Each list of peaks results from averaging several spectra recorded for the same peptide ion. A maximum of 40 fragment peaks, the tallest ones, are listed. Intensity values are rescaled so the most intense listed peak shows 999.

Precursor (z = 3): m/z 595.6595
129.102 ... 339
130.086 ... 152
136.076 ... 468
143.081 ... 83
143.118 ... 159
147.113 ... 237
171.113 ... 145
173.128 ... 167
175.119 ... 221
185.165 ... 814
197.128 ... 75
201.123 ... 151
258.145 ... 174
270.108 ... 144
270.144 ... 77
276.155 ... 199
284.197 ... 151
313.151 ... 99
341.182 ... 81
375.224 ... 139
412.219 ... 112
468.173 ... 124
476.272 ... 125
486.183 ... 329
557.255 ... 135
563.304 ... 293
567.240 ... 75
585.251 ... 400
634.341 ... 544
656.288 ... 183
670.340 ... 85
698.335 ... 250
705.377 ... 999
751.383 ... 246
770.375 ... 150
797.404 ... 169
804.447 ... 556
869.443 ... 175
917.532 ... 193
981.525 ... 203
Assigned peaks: [(147.113, "y1 +K"), (276.155, "y2 +E"), (375.224, "y3 +V"), (476.272, "y4 +T"), (563.304, "y5 +S"), (634.341, "y6 +A"), (705.377, "y7 +A"), (804.447, "y8 +V"), (917.532, "y9 +L"), (284.197, "b3 +VIA"), (981.525, "b10"), (129.102, "y1-H2O"), (130.086, "y1-NH3"), (258.145, "y2-H2O"), (185.165, "a2"), (143.081, "internal AA"), (143.118, "internal VA-CO"), (171.113, "internal VA"), (173.128, "internal TV-CO"), (201.123, "internal TV"), (270.108, "internal PN(deam)G"), (486.183, "internal PN(deam)GSE"), (585.251, "internal PN(deam)GSEV")]
Interpretation: VIAPN(deam)GSEVLVAASTVEK, firm, 99%
PTMs: deamidation on N5
Share of listed intensity explained: 71%
From protein: Large ribosomal subunit protein uL18 (rplR, P0C018)
Taxon: Escherichia coli
Order taken from the database: V1-A3, P4-V9

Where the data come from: Organism of origin: Escherichia coli. These are HCD spectra.